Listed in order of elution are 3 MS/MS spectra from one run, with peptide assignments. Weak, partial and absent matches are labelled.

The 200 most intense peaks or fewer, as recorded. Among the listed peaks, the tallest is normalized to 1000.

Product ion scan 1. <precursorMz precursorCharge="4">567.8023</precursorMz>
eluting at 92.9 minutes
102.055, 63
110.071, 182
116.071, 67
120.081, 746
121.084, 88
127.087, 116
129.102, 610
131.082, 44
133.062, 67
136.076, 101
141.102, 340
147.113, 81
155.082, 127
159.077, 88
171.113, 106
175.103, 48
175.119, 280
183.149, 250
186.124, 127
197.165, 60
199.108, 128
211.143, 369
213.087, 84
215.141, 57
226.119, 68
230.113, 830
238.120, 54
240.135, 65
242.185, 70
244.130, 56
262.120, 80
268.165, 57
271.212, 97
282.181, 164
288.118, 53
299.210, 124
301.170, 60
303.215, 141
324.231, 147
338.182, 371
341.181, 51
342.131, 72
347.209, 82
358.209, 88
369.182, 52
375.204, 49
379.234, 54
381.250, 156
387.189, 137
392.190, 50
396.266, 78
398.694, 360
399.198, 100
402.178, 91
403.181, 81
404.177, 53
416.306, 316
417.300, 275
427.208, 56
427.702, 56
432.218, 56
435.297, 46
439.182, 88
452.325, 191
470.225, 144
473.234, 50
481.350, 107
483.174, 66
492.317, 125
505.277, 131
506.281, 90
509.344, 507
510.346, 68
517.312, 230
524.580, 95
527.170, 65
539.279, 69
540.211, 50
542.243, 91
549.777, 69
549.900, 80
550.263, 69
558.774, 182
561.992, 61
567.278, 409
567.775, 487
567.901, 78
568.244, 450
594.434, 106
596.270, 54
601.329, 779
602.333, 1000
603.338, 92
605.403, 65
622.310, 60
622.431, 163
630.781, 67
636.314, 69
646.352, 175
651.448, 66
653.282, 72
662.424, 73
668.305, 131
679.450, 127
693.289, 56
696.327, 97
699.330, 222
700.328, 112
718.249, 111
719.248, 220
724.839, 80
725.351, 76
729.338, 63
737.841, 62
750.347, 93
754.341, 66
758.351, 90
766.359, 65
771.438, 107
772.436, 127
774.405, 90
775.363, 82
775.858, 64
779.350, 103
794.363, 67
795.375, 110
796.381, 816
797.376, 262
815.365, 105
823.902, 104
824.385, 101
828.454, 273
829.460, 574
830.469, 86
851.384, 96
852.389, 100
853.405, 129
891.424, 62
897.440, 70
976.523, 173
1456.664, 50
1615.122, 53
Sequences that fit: {"K[+57.0215]IPLLGPTLEDHTPPEDKPN": "tentative", "[+57.0215]-KIPLLGPTLEDHTPPEDKPN": "doubtful"}
Too few site-determining ions to place the modification firmly.
Annotation for the leading candidate: 133.062: y(1) +N; 230.113: y(2) +P; 358.209: y(3) +K; 473.234: y(4) +D; 699.330: y(6) +PE; 796.381: y(7) +P; 398.694: y(7)++; 897.440: y(8) +T; 696.327: y(12)++; 795.375: y(14)++ +PT; 299.210: b(2) +K[+57.0215]I; 396.266: b(3) +P; 509.344: b(4) +L; 622.431: b(5) +L; 679.450: b(6) +G; 213.087: y(2)-NH3; 341.181: y(3)-NH3; 779.350: y(7)-NH3; 630.781: y(11)-H2O++; 737.841: y(13)-H2O++; 815.365: y(15)-NH3++; 282.181: b(2)-NH3; 141.102: b(2)-H2O++; 379.234: b(3)-NH3; 492.317: b(4)-NH3; 605.403: b(5)-NH3; 662.424: b(6)-NH3; 271.212: a(2); 481.350: a(4); 594.434: a(5); 268.165: internal LGP; 324.231: internal IPL; 342.131: internal PED; 381.250: internal PLLG; 439.182: internal PPED; 470.225: internal PEDK; 567.278: internal PPEDK; 102.055: imm(E); 110.071: imm(H); 399.198: y(7)++ M+1; 510.346: b(4) M+1; 700.328: y(6) M+1

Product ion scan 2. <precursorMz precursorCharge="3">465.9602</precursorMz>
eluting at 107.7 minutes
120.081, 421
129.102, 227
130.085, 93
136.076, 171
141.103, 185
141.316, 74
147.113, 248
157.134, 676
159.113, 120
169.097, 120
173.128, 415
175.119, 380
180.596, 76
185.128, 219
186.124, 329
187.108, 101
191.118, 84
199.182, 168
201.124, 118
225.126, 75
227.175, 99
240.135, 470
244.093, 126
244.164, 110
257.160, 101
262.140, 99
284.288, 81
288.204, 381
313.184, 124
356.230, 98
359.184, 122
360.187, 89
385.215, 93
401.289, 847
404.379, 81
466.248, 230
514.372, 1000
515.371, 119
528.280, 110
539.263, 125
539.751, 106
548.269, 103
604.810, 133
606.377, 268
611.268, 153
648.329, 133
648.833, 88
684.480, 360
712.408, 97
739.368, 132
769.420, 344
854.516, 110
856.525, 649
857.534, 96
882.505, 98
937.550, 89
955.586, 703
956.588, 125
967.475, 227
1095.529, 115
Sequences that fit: {"ALAK[+57.0215]VGDGLLLIR": "leaning"}
Annotation: 175.119: y(1) +R; 288.204: y(2) +I; 401.289: y(3) +L; 514.372: y(4) +L; 684.480: y(6) +GL; 856.525: y(8) +GD; 955.586: y(9) +V; 606.377: y(11)++ +AK[+57.0215]; 185.128: b(2) +AL; 769.420: b(8); 385.215: b(8)++; 882.505: b(9) +L; 157.134: a(2); 199.182: internal LL-CO; 227.175: internal LL; 257.160: internal AK[+57.0215]; 356.230: internal AK[+57.0215]V; 515.371: y(4) M+1; 857.534: y(8) M+1; 956.588: y(9) M+1

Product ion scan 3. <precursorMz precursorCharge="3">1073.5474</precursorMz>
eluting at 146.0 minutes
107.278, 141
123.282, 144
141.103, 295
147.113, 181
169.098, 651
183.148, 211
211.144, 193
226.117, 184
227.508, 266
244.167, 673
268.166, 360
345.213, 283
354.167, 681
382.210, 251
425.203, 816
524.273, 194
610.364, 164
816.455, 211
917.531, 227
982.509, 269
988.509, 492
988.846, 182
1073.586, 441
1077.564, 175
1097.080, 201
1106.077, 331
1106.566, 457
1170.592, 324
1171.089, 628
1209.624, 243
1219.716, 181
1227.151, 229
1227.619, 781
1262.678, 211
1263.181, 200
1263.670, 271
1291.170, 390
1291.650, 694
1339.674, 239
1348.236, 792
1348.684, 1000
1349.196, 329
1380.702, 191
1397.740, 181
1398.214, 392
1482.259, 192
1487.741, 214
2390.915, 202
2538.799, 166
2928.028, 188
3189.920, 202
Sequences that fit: {"[+27.9949]-DIPAVNGAIEGDQIVYRDYTDISVAVATPK": "tentative"}
Annotation: 147.113: y(1) +K; 244.167: y(2) +P; 345.213: y(3) +T; 1077.564: y(19)++; 1106.077: y(20)++ +G; 1170.592: y(21)++ +E; 1227.151: y(22)++ +I; 1291.170: y(24)++ +GA; 1397.740: y(26)++ +VN; 354.167: b(3) +[+27.9949]-DIP; 425.203: b(4) +A; 524.273: b(5) +V; 1097.080: y(20)-H2O++; 1339.674: y(25)-NH3++; 268.166: internal PAV; 382.210: internal PAVN; 1171.089: y(21)++ M+1

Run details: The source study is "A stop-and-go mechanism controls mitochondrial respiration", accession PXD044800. The sample is from Saccharomyces cerevisiae. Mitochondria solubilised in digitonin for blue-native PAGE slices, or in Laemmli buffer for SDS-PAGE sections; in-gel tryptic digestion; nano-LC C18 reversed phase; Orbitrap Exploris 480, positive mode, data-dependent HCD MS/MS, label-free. Experimental condition: material: mitochondria. Proteins were cut into peptides with trypsin. Source instrument: Orbitrap Exploris 480.